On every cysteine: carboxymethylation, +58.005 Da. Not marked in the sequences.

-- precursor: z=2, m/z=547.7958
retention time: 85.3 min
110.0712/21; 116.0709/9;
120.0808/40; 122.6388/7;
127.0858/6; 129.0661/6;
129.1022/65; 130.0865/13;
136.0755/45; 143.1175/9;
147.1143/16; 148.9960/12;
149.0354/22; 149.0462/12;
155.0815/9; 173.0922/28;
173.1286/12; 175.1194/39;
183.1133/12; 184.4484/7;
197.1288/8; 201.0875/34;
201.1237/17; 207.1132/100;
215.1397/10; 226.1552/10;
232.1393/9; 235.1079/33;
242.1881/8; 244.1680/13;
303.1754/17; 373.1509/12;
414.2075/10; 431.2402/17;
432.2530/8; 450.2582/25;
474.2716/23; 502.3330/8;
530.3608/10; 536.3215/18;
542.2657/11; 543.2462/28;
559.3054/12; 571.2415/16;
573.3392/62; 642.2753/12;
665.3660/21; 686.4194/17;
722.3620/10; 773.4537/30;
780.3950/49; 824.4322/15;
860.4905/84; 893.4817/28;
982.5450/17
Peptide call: SFSSIVEVAR
ID confidence: confident, 99%
Could also be: none
Modifications: none
Formula: C48H79N13O16
Theoretical neutral mass: 1093.5768 Da
Intensity explained: 36%
Bonds covered: 6 of 9
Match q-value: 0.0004
Source protein: DNA-binding protein RFX5 (RFX5, P48382)
Organism: Homo sapiens
Neutral mass: 1093.577 Da
Order not shown by the fragments: S1-F2, E7-A9
Marked peaks: 175.1194 y1 | 474.2716 y4 | 573.3392 y5 | 686.4194 y6 | 773.4537 y7 | 860.4905 y8 | 235.1079 b2 | 207.1132 a2 | 120.0808 imm(F)

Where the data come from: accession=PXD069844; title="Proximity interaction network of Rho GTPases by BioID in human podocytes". The analysed material came from Homo sapiens. Experimental condition: material: immortalized podocytes, streptavidin pulldown; treatment: BioID bait Cdc42; genotype: wild type. Protease used: trypsin. Mass spectrometer used: Orbitrap Fusion.